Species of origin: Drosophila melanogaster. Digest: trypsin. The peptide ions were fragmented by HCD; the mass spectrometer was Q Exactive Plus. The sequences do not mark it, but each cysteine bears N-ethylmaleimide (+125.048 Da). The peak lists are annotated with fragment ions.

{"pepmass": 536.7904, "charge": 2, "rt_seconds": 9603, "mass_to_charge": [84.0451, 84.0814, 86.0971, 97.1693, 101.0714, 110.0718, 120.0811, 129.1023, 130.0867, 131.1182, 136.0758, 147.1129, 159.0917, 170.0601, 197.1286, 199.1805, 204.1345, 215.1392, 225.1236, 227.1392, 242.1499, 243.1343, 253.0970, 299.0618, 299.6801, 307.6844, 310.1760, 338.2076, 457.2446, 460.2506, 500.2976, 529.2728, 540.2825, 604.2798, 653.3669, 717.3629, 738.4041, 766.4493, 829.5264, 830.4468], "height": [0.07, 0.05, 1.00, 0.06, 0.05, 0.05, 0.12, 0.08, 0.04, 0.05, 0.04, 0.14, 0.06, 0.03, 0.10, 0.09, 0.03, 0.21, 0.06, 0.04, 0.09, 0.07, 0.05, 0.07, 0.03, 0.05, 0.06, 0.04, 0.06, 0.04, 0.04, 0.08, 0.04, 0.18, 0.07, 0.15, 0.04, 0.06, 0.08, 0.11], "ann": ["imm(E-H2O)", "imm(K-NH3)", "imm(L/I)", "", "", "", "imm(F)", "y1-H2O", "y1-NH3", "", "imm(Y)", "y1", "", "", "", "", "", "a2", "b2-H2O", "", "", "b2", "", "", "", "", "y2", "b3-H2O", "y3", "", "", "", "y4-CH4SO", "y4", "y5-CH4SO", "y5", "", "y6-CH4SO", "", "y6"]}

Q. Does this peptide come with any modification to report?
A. Yes. The peptide carries the following: oxidation on M5.

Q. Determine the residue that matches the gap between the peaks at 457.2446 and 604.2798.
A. The observed gap, 147.0352, agrees with the residue mass of methionine (M) with oxidation, 147.0354.

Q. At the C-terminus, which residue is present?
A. K, that is, lysine.

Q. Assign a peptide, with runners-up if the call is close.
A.
#1 ELLIM[Oxidation]FYK (prob. 99%)

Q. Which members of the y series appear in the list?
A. y1, y2, y3, y4, y5 and y6.

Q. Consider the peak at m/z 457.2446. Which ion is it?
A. What appears at m/z 457.2446 is y3, namely the last 3 residues (FYK), charge 1+.

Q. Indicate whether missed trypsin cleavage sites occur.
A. No site was missed.

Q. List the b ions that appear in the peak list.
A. b2.